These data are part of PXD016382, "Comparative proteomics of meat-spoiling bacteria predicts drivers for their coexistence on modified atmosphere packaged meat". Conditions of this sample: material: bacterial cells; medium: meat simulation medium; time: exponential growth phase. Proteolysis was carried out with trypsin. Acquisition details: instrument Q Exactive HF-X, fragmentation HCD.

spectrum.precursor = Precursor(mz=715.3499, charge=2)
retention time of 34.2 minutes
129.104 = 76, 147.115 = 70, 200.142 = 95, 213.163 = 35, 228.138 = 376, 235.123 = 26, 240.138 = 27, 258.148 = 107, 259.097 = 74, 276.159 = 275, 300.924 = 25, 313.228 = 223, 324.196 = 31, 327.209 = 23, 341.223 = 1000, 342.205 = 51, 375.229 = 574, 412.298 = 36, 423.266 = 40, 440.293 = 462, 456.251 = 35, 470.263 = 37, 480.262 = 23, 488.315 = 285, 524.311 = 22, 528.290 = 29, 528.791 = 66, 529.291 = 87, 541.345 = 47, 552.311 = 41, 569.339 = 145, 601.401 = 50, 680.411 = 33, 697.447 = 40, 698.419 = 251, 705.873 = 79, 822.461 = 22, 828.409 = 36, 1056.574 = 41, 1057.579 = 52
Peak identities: -
Plausible peptides: not identified